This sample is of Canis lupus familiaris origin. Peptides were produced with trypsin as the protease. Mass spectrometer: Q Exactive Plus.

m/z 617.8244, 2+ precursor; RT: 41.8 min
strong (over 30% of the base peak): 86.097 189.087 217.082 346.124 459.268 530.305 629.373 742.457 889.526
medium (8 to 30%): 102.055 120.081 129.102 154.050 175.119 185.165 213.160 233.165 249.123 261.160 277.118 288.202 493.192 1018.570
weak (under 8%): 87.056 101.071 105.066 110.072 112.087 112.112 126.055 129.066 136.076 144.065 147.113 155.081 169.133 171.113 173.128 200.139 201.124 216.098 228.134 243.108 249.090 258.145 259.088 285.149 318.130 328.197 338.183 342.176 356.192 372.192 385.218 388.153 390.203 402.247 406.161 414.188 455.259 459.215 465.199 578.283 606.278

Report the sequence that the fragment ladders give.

Since the precursor at m/z 617.8244 has charge 2+, its neutral mass is 1233.634 Da.

Starting from water plus a proton (19.018), the y series reads from the C-terminus:
y1 175.119: +156.101 = R
y2 288.202: +113.083 = L/I
y3 402.247: +114.045 = N
y4 459.268: +57.021 = G
y5 530.305: +71.037 = A
y6 629.373: +99.068 = V
y7 742.457: +113.084 = L/I
y8 889.526: +147.069 = F
y9 1018.570: +129.044 = E
The gap from the last y ion to the whole peptide (MH+) is 216.07, which corresponds to a gap, perhaps D + T, or E + S

Series: b; read from: N-terminus; start: a proton (1.007):
b2 217.082: +216.075 = a gap, perhaps D + T, or E + S
b3 346.124: +129.042 = E
b4 493.192: +147.068 = F
b5 606.278: +113.086 = L/I

Sequence with mass gaps: {216.075}EFLVAGNLR. Mass does not tell L from I, so L stands for either.

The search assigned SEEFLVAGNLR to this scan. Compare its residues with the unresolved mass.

216.075: SE, 216.075 by calculation
The peptide's calculated mass is 1233.635 Da.

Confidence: near certain
Peak identities:
y1: 175.119
y2: 288.202
y3: 402.247
y4: 459.268
y5: 530.305
y6: 629.373
y7: 742.457
y8: 889.526
y9: 1018.570
b2: 217.082
b3: 346.124
b4: 493.192
b5: 606.278
y3-NH3: 385.218
a2: 189.087
a3: 318.130
a4: 465.199
a5: 578.283
AG-CO internal: 101.071
AG internal: 129.066
VA internal: 171.113
LV-CO internal: 185.165
NL-CO internal: 200.139
LV internal: 213.160
NL internal: 228.134
FL-CO internal: 233.165
AGN internal: 243.108
EF-CO internal: 249.123
FL internal: 261.160
EF internal: 277.118
VAGN internal: 342.176
AGNL internal: 356.192
EFL-H2O internal: 372.192
EEF-H2O internal: 388.153
EFL internal: 390.203
EEF internal: 406.161
immonium L/I: 86.097
immonium N: 87.056
immonium E: 102.055
immonium R-NH3: 112.087
immonium F: 120.081